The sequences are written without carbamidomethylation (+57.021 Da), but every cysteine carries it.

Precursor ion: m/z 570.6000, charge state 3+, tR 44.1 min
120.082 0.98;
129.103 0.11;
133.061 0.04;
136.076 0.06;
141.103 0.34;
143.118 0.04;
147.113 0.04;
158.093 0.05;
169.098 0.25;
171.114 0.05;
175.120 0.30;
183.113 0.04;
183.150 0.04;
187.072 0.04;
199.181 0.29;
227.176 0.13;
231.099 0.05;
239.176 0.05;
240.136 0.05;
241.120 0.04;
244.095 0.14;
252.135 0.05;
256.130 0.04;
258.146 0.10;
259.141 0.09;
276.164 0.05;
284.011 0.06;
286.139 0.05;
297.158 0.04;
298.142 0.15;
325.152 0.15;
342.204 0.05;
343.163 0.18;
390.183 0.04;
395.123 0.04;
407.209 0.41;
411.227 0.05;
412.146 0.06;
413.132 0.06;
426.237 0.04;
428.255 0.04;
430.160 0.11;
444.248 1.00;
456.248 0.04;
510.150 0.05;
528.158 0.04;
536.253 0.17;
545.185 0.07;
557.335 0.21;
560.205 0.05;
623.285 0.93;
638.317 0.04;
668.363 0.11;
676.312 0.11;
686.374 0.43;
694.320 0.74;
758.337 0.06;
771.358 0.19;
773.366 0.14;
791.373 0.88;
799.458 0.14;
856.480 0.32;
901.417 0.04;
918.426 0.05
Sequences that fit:
1. ILDQGEDFPASEMTR via the M+1 peak (90%)
Protein's organism: Homo sapiens
Order not fixed by the main ion series: Q4-D7
Fragment matches:
* 120.082 = immonium F
* 623.285 = y5
* 791.373 = y7
* 694.320 = y6
* 407.209 = y3
* 141.103 = int PA-CO
* 175.120 = y1
* 199.181 = a2
* 169.098 = int PA
* 771.358 = b7
* 536.253 = y4
* 773.366 = y7-H2O
* 244.095 = int DQ
* 227.176 = b2
* 430.160 = int DQGE
* 676.312 = y6-H2O
* 259.141 = y2-NH3
* 158.093 = y1-NH3
* 342.204 = b3
* 918.426 = b8
* 276.164 = y2
* 256.130 = int PAS
* 638.317 = b6-H2O
* 390.183 = y3-NH3
* 187.072 = int GE

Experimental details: Species sampled: Homo sapiens. Proteins were digested with trypsin. Frag. method: HCD.